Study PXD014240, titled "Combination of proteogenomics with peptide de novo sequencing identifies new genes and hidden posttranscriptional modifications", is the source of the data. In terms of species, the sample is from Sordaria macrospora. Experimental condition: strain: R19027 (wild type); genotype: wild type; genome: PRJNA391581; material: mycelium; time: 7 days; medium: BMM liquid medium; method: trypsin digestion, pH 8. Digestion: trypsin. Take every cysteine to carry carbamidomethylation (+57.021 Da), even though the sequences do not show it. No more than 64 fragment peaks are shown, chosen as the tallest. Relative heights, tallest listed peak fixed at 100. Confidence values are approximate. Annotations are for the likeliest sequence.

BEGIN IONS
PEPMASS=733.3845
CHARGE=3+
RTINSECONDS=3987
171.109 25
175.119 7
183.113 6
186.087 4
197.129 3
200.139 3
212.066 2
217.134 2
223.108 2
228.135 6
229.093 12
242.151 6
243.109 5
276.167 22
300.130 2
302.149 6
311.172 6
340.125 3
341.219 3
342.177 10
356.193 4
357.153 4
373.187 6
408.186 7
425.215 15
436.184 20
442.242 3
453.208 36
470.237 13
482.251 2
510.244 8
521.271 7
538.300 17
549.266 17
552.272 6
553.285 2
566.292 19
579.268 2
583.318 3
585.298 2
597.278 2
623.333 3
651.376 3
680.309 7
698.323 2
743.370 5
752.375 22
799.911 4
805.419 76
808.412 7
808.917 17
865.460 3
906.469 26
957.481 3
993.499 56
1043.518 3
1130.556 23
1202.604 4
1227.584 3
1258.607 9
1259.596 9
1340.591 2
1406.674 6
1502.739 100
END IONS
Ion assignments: 175.12 -> y1; 276.17 -> y2; 552.27 -> y4; 805.42 -> y7; 906.47 -> y8; 993.50 -> y9; 1130.56 -> y10; 1258.61 -> y12; 1502.74 -> y14; 808.41 -> y15++; 242.15 -> b3; 356.19 -> b4; 470.24 -> b5; 583.32 -> b6; 743.37 -> y14-NH3++; 799.91 -> y15-NH3++; 453.21 -> b5-NH3; 566.29 -> b6-NH3; 442.24 -> a5; 186.09 -> int(AN); 200.14 -> int(NL-CO); 228.14 -> int(NL); 229.09 -> int(NN); 243.11 -> int(GAN); 300.13 -> int(ANN); 302.15 -> int(PFG); 341.22 -> int(NLL); 342.18 -> int(NNL); 357.15 -> int(GANN); 373.19 -> int(PFGA); 510.24 -> int(PFGAH); 597.28 -> int(PFGAHS)
Sequence: IGANNLLPFGAHSTPGVFETR
P(correct): 99%
Other possibilities: none found
Molecular formula: C99H152N28O29; Precursor mass error: +1.7 ppm; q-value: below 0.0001; Order taken from the database: I1-A3, P8-F9, G10-A11, P15-V17, F18-E19